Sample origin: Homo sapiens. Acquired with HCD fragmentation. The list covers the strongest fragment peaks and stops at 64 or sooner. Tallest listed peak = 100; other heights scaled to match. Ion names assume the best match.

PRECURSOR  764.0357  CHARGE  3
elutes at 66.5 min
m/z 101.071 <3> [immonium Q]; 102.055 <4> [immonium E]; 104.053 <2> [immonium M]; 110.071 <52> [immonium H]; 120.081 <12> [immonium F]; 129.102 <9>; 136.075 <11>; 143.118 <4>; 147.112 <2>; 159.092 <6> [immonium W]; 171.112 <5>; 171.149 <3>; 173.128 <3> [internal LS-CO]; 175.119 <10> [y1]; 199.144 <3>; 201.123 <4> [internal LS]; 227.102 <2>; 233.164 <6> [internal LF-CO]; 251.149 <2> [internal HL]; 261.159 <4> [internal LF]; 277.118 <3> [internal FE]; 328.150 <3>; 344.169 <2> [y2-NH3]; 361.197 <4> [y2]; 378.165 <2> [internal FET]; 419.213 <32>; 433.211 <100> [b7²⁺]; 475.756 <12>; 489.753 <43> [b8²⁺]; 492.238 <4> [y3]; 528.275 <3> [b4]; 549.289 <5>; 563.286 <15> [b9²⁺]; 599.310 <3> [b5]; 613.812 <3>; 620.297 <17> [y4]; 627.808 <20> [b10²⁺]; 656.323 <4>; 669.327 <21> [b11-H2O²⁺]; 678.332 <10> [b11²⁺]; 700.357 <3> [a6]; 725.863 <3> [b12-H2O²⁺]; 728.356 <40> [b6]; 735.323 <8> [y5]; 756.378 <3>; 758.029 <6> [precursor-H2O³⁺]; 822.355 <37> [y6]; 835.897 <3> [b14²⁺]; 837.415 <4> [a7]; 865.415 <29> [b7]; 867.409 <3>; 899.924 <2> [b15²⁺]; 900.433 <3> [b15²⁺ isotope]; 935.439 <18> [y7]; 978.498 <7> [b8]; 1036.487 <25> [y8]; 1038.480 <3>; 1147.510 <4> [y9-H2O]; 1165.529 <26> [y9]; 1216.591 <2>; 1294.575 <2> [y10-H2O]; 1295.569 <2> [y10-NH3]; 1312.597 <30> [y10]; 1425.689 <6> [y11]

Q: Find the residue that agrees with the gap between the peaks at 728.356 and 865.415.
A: Here the gap is 137.059, a match for histidine (H) with its residue mass of 137.059.

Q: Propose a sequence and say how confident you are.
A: LREEAEHLFETLSDQMWR
Reliability: 99%

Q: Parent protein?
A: Tektin-5 (TEKT5, Q96M29), residues 316 to 333.